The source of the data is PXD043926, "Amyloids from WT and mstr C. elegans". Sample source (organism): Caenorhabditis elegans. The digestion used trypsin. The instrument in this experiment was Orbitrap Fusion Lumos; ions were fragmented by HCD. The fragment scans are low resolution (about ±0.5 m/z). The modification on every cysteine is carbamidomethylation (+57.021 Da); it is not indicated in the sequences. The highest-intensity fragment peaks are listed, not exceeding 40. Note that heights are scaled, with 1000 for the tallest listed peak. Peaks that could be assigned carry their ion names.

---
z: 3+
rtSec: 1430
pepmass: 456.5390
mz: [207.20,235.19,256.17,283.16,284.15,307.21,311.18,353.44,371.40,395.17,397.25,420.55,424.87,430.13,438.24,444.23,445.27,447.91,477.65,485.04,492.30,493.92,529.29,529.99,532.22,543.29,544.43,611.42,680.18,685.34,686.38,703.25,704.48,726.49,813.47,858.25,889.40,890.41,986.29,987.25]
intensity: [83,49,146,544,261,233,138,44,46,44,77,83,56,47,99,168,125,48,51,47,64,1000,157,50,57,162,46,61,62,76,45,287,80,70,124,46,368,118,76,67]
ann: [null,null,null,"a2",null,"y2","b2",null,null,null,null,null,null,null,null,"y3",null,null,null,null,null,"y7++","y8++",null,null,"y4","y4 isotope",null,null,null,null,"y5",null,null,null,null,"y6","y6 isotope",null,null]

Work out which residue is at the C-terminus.
Lysine, symbol K.

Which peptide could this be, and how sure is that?
#1 FYAPWCVHCK, probability 99%

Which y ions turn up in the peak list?
y2, y3, y4, y5, y6, y7 and y8.